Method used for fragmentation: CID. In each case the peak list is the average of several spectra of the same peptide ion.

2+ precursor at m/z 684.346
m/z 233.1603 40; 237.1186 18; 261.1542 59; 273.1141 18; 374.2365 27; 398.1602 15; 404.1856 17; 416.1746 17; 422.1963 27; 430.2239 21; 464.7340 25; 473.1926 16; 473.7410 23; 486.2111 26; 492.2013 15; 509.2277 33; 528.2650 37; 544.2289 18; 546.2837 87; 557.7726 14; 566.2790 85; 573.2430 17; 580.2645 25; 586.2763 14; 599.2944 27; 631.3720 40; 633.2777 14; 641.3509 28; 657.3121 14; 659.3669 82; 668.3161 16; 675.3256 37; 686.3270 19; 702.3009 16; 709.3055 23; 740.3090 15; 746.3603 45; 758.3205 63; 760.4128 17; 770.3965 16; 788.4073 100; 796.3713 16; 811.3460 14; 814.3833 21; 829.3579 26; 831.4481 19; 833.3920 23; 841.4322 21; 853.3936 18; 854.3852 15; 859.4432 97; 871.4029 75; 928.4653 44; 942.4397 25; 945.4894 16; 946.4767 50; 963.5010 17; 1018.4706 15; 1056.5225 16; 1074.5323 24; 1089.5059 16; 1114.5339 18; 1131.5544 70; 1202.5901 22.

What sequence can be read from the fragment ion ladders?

In neutral form, the 2+ precursor at m/z 684.346 has a mass of 1366.677 Da.

y ladder as read from the C-terminus, with water plus a proton (19.018) as the base:
y2 237.1186: +218.1008 = a gap that fits A + F (order open)
y4 422.1963: +185.0777 = a gap that fits A + N, or G + Q (order open)
y5 509.2277: +87.0314 = S
y6 580.2645: +71.0368 = A
y7 709.3055: +129.0410 = E
From the final y ion to the full peptide (MH+): 658.38 = a gap of unknown composition

b ions, from the N-terminus, starting at a proton (1.007):
b2 261.1542: +260.1469 = a gap that fits F + L/I (order open)
b3 374.2365: +113.0823 = L/I
b5 546.2837: +172.0472 = a gap that fits D + G (order open)
b6 659.3669: +113.0832 = L/I
b7 788.4073: +129.0404 = E
b8 859.4432: +71.0359 = A
b9 946.4767: +87.0335 = S
b10 1074.5323: +128.0556 = Q
b11 1131.5544: +57.0221 = G
b12 1202.5901: +71.0357 = A
Gap from the last b ion to MH+ - H2O: 147.08 = F

Sequence with mass gaps: [260.1469 Da]L[172.0472 Da]LEASQGAF. L is written for L/I.

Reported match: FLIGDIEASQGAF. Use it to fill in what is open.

260.1469 = FL (calculated 260.152)
172.0472 = GD (calculated 172.048)
Peptide mass: 1366.677 Da (calculated).

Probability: 99%
Fragment ions:
mz,ion
233.16,a2
237.12,y2
261.15,b2
273.11,internal-SQG
374.24,b3
404.19,y4-H2O
416.17,internal-EASQ
422.20,y4
492.20,y5-NH3
509.23,y5
546.28,b5
580.26,y6
631.37,a6
641.35,b6-H2O
659.37,b6
675.33,precursor-H2O^2+
709.31,y7
760.41,a7
770.40,b7-H2O
788.41,b7
831.45,a8
841.43,b8-H2O
859.44,b8
928.47,b9-H2O
946.48,b9
1056.52,b10-H2O
1074.53,b10
1089.51,y11-H2O
1114.53,b11-NH3
1131.55,b11
1202.59,b12